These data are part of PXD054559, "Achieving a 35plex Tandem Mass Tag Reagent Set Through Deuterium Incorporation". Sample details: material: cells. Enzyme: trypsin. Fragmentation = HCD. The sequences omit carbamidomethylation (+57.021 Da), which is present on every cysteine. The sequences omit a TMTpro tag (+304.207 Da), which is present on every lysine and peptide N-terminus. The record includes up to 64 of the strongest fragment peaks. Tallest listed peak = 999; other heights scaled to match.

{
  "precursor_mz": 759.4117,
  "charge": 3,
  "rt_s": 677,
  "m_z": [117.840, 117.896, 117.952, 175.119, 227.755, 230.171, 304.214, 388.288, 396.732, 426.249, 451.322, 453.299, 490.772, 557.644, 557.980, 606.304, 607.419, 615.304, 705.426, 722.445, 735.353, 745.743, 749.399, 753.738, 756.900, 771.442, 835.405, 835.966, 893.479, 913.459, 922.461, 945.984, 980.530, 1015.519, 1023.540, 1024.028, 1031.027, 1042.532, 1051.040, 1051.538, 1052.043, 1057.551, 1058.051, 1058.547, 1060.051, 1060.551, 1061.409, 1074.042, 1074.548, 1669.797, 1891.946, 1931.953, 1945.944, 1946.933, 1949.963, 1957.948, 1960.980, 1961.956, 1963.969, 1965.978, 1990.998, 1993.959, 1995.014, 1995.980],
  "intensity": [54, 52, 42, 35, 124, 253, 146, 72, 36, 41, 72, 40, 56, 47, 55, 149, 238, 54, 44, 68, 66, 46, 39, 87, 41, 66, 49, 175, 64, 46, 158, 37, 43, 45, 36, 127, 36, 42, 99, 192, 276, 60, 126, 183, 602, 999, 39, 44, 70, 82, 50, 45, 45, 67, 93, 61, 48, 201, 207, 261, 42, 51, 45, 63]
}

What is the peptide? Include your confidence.
GEDEKEEEDRK 99%

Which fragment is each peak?
| m/z | ion |
|---|---|
| 304.214 | y2^2+ |
| 426.249 | y4^2+ |
| 451.322 | y1 |
| 490.772 | y5^2+ |
| 557.644 | y8^3+ |
| 557.980 | y8^3+ M+1 |
| 606.304 | b3 |
| 607.419 | y2 |
| 705.426 | y3-NH3 |
| 722.445 | y3 |
| 735.353 | b4 |
| 753.738 | precursor-NH3^3+ |
| 771.442 | y7^2+ |
| 835.405 | b9^2+ |
| 835.966 | y8^2+ |
| 893.479 | y9^2+ |
| 913.459 | b10^2+ |
| 980.530 | y5 |
| 1669.797 | b9 |